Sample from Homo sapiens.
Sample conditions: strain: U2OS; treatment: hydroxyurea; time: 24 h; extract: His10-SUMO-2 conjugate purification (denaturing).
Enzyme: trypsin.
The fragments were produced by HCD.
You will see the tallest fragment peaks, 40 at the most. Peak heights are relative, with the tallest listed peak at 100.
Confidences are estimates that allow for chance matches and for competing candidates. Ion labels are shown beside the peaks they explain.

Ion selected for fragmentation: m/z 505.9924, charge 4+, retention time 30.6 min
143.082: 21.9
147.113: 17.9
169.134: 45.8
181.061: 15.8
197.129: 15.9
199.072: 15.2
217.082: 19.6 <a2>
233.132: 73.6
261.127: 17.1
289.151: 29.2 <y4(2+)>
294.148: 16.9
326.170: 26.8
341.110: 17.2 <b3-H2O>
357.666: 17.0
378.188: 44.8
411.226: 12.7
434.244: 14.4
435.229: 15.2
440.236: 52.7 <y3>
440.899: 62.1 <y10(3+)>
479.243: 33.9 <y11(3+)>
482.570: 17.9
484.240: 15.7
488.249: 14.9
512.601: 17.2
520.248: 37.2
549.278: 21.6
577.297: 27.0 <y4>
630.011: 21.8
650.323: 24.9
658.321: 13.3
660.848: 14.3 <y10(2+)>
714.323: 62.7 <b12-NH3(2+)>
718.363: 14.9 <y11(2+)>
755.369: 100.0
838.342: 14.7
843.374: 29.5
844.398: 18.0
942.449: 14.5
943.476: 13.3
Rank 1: EDNQVDVRFFGHHHQR
Conf.: 90%
Modified residues: none | Chemical formula: C87H125N31O26 | Precursor error: -0.4 ppm | Explained intensity: 31% | Backbone bonds with an ion: 4 of 15 | From protein: Zinc finger MYND domain-containing protein 11 (ZMYND11, Q15326) | Taxon: Homo sapiens | Stretches of unproven order: E1-V5, V7-H12, H14-R16